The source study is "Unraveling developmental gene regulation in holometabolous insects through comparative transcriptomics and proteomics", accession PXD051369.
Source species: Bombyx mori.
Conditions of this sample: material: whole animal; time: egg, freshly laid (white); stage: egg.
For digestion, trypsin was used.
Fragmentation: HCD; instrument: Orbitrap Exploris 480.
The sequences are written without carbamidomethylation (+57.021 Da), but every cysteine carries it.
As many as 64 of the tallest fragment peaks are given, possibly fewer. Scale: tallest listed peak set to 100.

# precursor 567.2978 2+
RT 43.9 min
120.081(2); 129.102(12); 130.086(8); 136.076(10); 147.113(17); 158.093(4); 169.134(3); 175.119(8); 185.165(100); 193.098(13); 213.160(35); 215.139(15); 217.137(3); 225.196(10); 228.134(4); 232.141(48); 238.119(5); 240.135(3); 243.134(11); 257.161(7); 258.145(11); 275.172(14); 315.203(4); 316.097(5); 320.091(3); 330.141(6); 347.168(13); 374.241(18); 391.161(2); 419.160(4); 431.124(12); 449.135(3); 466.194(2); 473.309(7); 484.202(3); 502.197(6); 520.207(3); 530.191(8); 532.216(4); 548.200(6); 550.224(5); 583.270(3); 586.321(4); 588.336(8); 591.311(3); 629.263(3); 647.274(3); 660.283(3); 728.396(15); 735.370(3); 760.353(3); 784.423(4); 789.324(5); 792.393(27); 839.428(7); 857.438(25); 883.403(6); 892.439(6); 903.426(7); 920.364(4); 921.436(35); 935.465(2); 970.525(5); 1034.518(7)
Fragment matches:
mz,ion
147.113,y(1) +K
275.172,y(2) +Q
374.241,y(3) +V
473.309,y(4) +V
588.336,y(5) +D
735.370,y(6) +M(+15.99)
792.393,y(7) +G
921.436,y(8) +E
1034.518,y(9) +L
213.160,b(2) +VL
760.353,b(7)
129.102,y(1)-H2O
130.086,y(1)-NH3
257.161,y(2)-H2O
258.145,y(2)-NH3
728.396,y(7)-CH4SO
857.438,y(8)-CH4SO
903.426,y(8)-H2O
970.525,y(9)-CH4SO
185.165,a(2)
215.139,internal-LE-CO
228.134,internal-VQ
243.134,internal-LE
320.091,internal-GM(+15.99)D
419.160,internal-GM(+15.99)DV
449.135,internal-EGM(+15.99)D
Leading candidate: VLEGM(+15.99)DVVQK
Certainty: 0.99
Error: +1.1 ppm
Share of listed intensity explained: 62%
Backbone bonds with an ion: 9 of 9
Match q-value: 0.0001
Observed mass: 1132.581 Da